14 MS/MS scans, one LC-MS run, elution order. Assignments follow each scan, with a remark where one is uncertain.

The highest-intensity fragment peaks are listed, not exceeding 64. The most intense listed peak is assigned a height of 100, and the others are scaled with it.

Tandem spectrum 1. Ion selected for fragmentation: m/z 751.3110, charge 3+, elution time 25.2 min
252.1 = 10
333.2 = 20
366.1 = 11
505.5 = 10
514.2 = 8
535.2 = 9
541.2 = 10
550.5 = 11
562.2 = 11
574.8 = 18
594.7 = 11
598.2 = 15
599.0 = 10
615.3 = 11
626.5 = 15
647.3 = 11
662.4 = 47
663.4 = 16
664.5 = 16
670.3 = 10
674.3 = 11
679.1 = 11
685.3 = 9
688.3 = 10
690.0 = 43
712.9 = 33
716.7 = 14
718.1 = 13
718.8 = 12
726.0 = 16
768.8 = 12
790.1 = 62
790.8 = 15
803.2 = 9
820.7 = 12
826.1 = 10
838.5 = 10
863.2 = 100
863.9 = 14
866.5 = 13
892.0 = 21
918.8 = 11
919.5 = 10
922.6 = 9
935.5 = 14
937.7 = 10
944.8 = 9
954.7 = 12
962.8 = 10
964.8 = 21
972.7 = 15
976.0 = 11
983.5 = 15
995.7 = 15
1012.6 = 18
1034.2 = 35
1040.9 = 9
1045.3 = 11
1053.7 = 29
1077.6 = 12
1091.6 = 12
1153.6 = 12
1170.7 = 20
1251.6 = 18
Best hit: unidentified
Measured neutral mass: 2250.911 Da

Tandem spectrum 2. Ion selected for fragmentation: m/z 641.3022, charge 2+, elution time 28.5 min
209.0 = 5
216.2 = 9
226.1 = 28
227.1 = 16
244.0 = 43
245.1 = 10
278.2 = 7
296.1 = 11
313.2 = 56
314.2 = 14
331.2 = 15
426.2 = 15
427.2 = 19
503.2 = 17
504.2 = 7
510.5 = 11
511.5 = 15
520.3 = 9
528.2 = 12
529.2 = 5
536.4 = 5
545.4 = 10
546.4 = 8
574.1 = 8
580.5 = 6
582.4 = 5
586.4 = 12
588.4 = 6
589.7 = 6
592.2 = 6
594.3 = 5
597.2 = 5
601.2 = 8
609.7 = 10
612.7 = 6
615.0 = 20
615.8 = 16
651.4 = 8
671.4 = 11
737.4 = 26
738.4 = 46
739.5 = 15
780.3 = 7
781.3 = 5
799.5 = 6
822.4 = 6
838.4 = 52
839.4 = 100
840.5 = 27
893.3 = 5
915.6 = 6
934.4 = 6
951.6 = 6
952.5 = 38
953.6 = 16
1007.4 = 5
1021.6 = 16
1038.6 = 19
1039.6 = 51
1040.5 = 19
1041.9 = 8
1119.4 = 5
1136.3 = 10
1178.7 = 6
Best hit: NESLTSM(+15.99)NLEK
Assignment confidence: 0.99
Modified residues: oxidation on M7 | Theoretical neutral mass: 1280.5918 Da | Explained intensity: 37% | Measured neutral mass: 1280.590 Da
Identified fragments: a2 (216.2); b2-H2O (226.1); b2 (244.0); b3-H2O (313.2); b3 (331.2); b4-H2O (426.2); b4-NH3 (427.2); y4 (503.2); y4 isotope (504.2); b5-NH3 (528.2); b5-NH3 isotope (529.2); b5 (545.4); y6 (737.4); y7 (838.4); b8 (893.3); y8-NH3 (934.4); y8 (951.6); y9-NH3 (1021.6); y9 (1038.6)

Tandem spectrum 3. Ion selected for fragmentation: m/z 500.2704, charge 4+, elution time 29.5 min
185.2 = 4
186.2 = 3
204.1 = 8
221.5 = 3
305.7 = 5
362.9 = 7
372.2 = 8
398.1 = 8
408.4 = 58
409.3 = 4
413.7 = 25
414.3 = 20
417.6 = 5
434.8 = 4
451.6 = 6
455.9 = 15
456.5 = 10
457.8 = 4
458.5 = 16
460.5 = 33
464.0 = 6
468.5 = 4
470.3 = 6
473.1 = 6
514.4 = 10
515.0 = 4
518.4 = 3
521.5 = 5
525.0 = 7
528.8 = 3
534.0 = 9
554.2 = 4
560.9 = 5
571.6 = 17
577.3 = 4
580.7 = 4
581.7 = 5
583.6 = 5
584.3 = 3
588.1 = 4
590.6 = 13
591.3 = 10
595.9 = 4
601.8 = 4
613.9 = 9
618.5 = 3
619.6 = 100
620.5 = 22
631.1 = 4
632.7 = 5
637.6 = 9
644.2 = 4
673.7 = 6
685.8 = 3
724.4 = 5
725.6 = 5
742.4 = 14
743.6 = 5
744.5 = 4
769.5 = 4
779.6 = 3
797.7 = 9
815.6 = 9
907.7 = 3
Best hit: TEEVEGVINLGNALVERR
Assignment confidence: 0.95
Modified residues: none | Theoretical neutral mass: 1997.0542 Da | Explained intensity: 13% | Measured neutral mass: 1997.052 Da
Identified fragments: y6 2+ (372.2); y3 (460.5); y9 2+ (514.4); b10-H2O 2+ (534.0); y10 2+ or b11 2+ (571.6)

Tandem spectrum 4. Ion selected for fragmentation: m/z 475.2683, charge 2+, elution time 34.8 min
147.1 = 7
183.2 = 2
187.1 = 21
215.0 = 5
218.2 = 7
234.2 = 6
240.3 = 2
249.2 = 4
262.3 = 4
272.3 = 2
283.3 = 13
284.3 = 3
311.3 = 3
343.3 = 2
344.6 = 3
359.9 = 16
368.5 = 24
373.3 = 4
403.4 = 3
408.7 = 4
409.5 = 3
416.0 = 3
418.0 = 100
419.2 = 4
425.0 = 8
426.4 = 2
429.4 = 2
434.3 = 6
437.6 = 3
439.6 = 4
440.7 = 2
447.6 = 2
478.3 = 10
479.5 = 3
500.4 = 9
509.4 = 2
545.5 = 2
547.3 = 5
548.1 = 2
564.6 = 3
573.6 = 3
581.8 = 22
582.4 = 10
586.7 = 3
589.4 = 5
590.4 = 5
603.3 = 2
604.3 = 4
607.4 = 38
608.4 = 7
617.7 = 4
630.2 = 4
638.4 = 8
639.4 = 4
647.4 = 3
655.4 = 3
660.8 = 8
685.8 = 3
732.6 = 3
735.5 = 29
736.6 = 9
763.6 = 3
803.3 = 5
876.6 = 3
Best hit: no peptide assigned
Measured neutral mass: 948.522 Da

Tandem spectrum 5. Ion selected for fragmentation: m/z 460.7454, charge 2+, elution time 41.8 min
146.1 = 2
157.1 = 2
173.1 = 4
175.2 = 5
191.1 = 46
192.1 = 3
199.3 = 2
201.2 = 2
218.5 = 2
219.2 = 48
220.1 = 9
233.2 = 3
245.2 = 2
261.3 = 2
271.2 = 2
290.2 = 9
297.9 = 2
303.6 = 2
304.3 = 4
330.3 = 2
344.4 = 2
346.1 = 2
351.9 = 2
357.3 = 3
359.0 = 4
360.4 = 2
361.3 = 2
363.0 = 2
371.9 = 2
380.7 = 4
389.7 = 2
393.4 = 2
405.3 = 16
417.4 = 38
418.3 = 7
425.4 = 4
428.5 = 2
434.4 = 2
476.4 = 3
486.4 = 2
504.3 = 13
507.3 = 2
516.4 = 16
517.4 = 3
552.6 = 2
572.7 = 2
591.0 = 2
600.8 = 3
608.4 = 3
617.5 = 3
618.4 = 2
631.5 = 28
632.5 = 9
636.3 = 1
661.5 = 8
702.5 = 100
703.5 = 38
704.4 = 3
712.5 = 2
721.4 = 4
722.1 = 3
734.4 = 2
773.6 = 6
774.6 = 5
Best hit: FAADVLER
Assignment confidence: 0.99
Modified residues: none | Theoretical neutral mass: 919.4763 Da | Explained intensity: 76% | Measured neutral mass: 919.476 Da
Identified fragments: y1 (175.2); a2 (191.1); b2 (219.2); b3 (290.2); y2 (304.3); b4 (405.3); y3 (417.4); y3 isotope (418.3); a5 (476.4); b5 (504.3); y4 (516.4); y4 isotope (517.4); b6 (617.5); y5 (631.5); y5 isotope (632.5); y6 (702.5); y6 isotope (703.5); y7 (773.6)

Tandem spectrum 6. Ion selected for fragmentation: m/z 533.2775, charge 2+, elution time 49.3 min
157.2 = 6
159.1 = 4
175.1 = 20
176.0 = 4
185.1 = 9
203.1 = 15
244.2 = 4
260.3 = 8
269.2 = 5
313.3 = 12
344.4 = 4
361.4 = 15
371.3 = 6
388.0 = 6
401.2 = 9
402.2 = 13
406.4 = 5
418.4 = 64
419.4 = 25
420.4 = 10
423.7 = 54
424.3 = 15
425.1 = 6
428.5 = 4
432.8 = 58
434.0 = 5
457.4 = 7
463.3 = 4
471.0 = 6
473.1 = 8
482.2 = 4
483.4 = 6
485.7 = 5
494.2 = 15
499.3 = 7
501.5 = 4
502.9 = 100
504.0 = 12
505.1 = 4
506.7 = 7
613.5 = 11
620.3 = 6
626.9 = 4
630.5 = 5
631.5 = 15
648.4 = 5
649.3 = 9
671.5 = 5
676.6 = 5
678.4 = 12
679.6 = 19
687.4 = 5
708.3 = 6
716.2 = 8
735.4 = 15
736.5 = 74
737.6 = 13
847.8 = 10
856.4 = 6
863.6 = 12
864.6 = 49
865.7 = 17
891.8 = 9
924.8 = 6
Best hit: TTQGFIGWR
Assignment confidence: 0.98
Modified residues: none | Theoretical neutral mass: 1064.5403 Da | Explained intensity: 24% | Measured neutral mass: 1064.540 Da
Identified fragments: y1-H2O (157.2); imm(W) (159.1); y1 or a2 (175.1); b2-H2O (185.1); b2 (203.1); y2 (361.4); y3-NH3 (401.2); y3 (418.4); y3 isotope (419.4); b6-H2O (630.5); b6 (648.4); y5 (678.4); b7-H2O (687.4); y6 (735.4); y7 (863.6)

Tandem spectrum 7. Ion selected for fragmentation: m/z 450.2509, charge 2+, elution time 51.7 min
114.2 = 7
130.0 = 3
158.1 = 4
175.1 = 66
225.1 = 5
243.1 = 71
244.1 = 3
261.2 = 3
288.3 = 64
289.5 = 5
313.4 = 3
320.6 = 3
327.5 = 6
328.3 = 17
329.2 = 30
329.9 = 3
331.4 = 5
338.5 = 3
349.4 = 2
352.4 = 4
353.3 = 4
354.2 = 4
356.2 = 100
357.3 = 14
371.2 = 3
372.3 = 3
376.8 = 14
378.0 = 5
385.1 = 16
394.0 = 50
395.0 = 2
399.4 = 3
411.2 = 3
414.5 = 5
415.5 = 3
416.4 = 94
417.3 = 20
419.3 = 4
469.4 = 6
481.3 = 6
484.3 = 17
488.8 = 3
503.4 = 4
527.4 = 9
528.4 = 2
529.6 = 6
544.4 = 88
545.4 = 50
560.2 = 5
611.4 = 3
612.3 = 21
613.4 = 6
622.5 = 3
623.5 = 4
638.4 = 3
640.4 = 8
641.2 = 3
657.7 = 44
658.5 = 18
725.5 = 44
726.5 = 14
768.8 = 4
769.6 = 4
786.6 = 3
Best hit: none found
Measured neutral mass: 898.487 Da

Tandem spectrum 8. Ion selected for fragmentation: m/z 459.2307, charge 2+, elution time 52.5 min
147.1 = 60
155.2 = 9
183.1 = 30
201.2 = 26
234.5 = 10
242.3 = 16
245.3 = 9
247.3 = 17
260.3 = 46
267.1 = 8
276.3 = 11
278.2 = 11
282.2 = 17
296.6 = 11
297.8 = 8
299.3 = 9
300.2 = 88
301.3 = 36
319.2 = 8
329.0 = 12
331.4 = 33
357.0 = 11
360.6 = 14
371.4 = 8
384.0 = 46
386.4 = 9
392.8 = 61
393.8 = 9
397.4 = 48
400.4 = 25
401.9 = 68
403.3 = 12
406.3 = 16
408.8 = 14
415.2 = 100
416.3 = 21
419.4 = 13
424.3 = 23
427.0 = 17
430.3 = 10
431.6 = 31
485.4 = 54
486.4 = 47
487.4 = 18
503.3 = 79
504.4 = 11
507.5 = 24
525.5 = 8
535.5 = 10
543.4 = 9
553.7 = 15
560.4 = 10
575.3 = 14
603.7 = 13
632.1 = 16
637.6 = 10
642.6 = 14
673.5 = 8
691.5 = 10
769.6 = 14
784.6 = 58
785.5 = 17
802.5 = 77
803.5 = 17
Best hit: not identified
Measured neutral mass: 916.447 Da

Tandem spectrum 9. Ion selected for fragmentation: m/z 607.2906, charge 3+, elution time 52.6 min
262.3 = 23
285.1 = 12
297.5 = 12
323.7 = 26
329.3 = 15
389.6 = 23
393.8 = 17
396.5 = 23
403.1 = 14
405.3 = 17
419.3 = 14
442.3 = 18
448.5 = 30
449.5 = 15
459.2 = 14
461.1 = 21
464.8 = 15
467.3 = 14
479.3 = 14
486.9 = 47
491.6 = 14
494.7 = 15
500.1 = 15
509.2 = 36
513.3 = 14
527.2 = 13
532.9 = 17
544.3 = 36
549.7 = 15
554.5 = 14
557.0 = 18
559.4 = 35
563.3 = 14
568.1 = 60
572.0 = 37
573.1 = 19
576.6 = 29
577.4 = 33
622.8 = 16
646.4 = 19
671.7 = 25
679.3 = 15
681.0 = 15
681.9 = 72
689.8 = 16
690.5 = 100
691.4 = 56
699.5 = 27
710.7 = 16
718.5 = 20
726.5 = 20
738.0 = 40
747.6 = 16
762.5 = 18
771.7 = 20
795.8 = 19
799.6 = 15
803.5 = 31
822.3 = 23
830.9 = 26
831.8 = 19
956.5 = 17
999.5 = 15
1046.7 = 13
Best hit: AAADLSASDNTLNQWSR
Assignment confidence: 0.99
Modified residues: none | Theoretical neutral mass: 1818.8497 Da | Explained intensity: 22% | Measured neutral mass: 1818.850 Da
Identified fragments: y2 (262.3); b4 (329.3); b5 (442.3); y3 (448.5); b10 2+ (459.2); y4 (576.6); y11 2+ (646.4); y5 (690.5); y5 isotope (691.4); y6 (803.5)

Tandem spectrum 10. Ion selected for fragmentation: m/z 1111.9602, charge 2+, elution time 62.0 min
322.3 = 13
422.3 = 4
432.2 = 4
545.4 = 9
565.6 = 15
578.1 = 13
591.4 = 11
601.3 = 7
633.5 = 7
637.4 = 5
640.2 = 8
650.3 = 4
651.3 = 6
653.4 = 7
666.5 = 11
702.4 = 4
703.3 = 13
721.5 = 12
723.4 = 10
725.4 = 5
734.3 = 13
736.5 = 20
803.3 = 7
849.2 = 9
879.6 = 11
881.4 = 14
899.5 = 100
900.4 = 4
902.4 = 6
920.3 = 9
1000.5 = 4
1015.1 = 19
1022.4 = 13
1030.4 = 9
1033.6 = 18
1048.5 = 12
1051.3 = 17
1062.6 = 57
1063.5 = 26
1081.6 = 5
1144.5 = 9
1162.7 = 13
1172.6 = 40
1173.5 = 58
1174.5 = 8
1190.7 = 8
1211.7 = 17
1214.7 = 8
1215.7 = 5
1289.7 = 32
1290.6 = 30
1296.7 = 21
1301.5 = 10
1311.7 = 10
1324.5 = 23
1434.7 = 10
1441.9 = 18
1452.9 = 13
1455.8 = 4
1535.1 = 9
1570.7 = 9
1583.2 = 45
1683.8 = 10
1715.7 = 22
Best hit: no confident match
Measured neutral mass: 2221.906 Da

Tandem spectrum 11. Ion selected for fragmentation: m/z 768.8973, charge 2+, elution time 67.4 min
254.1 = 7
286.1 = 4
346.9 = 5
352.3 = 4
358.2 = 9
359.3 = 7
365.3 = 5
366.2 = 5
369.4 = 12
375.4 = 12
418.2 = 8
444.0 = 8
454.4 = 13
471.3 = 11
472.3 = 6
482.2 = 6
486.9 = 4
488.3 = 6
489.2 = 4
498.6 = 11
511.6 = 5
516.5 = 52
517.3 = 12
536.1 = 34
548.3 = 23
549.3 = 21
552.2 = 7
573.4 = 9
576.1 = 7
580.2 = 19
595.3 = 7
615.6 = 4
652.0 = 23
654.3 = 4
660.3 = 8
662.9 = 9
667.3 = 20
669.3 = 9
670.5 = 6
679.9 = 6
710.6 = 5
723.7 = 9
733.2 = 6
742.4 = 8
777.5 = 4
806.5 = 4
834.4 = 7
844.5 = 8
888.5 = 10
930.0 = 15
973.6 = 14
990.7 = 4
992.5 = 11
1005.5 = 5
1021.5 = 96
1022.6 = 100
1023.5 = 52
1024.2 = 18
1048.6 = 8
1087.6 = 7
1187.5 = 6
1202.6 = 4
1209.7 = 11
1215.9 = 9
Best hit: unassigned
Measured neutral mass: 1535.780 Da

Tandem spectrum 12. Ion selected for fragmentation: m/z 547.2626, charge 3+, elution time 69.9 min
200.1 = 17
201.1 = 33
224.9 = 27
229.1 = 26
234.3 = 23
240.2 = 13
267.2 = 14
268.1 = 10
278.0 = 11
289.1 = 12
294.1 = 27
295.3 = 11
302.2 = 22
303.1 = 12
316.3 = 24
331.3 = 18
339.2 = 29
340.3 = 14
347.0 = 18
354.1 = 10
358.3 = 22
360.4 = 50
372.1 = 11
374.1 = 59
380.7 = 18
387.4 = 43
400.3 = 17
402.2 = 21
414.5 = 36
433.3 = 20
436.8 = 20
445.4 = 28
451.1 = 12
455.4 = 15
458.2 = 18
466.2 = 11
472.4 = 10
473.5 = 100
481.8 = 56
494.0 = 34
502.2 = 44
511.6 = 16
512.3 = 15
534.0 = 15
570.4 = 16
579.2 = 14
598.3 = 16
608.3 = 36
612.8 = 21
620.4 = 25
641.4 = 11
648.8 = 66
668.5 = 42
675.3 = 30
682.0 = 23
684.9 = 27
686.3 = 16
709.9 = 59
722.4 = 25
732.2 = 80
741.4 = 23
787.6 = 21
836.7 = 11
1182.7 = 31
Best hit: not identified
Measured neutral mass: 1638.766 Da

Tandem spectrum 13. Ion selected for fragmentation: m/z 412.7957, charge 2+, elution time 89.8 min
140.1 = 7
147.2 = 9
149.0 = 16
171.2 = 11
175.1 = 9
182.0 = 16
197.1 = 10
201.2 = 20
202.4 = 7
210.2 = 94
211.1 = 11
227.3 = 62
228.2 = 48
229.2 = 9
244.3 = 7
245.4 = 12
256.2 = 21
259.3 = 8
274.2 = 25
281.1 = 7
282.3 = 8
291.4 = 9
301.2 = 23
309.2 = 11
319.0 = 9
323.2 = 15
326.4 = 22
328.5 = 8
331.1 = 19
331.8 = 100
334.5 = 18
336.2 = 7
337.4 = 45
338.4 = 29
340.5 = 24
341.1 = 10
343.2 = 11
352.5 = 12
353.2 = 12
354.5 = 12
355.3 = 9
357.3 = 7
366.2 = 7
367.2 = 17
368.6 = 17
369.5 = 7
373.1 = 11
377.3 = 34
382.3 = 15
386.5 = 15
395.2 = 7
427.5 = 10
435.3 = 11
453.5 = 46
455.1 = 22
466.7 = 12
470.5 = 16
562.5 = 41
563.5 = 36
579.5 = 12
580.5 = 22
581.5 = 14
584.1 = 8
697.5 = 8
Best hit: no peptide assigned
Measured neutral mass: 823.577 Da

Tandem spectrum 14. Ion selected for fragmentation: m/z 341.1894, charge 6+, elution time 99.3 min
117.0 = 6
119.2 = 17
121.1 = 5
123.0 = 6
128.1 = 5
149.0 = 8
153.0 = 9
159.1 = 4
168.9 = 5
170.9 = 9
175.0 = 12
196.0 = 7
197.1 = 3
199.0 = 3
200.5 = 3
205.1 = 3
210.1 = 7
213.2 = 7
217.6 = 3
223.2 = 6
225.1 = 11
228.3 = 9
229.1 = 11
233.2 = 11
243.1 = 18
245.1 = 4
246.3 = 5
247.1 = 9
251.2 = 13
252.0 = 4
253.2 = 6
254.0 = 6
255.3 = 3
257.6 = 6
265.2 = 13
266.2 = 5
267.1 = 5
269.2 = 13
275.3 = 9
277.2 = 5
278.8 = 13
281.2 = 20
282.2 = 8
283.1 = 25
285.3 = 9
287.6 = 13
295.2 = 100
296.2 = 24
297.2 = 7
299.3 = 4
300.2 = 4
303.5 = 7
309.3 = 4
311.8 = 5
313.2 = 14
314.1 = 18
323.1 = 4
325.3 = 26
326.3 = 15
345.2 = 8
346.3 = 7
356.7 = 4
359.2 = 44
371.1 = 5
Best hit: unassigned
Measured neutral mass: 2041.093 Da

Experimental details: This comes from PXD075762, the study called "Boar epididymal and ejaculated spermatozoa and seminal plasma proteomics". Origin (species): Sus scrofa domesticus. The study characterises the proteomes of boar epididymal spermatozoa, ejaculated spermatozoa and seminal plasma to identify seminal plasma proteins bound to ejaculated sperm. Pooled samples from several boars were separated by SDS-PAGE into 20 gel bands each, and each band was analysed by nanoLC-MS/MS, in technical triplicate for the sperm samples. Protein digestion was performed with trypsin. Instrument: LTQ Orbitrap Velos; fragmentation: CID. The fragment scans are low resolution (about ±0.5 m/z).